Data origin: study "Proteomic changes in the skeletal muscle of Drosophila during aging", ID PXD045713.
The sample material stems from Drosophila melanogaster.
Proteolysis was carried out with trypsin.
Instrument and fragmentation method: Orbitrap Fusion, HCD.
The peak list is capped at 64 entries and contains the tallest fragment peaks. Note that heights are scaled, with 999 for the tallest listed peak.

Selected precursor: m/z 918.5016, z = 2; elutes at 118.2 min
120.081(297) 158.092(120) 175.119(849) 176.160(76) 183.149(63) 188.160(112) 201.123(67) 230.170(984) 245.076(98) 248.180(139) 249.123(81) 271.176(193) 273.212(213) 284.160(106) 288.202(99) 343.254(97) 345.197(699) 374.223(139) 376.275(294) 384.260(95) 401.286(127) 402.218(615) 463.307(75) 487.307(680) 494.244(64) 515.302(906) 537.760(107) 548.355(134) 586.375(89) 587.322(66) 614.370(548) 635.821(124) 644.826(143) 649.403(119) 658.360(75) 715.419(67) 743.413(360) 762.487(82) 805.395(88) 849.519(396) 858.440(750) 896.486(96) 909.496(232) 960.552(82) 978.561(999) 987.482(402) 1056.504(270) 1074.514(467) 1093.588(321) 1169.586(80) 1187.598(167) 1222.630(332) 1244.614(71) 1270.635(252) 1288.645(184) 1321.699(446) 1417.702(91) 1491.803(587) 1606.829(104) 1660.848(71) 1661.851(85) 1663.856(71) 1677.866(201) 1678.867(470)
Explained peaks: 175.119 is y1 | 288.202 is y2 | 401.286 is y3 | 548.355 is y4 | 649.403 is y5 | 762.487 is y6 | 849.519 is y7 | 978.561 is y8 | 1093.588 is y9 | 1222.630 is y10 | 1321.699 is y11 | 1491.803 is y13 | 345.197 is b1 | 402.218 is b2 | 515.302 is b3 | 614.370 is b4 | 743.413 is b5 | 858.440 is b6 | 987.482 is b7 | 1074.514 is b8 | 1187.598 is b9 | 1288.645 is b10 | 158.092 is y1-NH3 | 271.176 is y2-NH3 | 384.260 is y3-NH3 | 960.552 is y8-H2O | 1056.504 is b8-H2O | 1169.586 is b9-H2O | 1270.635 is b10-H2O | 1417.702 is b11-H2O | 374.223 is a2 | 487.307 is a3 | 586.375 is a4 | 715.419 is a5 | 909.496 is p-H2O++ | 201.123 is internal SL | 245.076 is internal ED | 249.123 is internal TF | 120.081 is imm(F) | 230.170 is intact tag
Peptide call: [TMT6plex]-DGIVEDESLTFLLR (99%)
Calculated mass: 1834.9879 Da
Precursor error: +0.4 ppm
Explained intensity: 82%
Protein match: Ubiquitin-protein ligase E3C (Dmel\CG3356, Q9W196)
Protein positions: 82-95
Organism: Drosophila melanogaster
Neutral mass: 1834.989 Da